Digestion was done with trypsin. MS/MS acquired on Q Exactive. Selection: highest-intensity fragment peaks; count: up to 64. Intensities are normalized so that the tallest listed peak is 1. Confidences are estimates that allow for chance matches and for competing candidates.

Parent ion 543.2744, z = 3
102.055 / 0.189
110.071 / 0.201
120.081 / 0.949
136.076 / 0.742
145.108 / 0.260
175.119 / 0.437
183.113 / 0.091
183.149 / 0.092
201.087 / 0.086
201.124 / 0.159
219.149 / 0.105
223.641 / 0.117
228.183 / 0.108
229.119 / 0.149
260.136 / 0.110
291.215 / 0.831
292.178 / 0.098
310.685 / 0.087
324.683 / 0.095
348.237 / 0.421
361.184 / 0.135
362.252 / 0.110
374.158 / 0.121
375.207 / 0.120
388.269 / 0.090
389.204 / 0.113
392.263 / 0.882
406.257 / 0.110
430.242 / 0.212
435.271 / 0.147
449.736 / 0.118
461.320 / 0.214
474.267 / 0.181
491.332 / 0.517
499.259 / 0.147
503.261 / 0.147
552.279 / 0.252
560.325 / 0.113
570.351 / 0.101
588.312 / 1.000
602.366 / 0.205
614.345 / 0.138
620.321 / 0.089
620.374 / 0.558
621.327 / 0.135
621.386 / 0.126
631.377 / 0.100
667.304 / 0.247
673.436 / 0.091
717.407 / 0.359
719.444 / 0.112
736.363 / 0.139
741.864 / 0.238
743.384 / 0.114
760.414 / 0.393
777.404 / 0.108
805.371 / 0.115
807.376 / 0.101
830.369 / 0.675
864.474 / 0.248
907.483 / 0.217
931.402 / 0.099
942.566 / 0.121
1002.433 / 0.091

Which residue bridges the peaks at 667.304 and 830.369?
Difference 163.065, in line with tyrosine (Y) (residue mass 163.063).

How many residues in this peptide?
It contains 12 residues.

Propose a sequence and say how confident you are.
(itraq4)-DTINPLYDETFR
Match probability: 99%

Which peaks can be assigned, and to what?
immonium E 102.055 | immonium F 120.081 | immonium Y 136.076 | intact tag 145.108 | y1 175.119 | b1 260.136 | b2 361.184 | b3 474.267 | y4 552.279 | b4 588.312 | y5 667.304 | y6 830.369

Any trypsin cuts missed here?
No, none.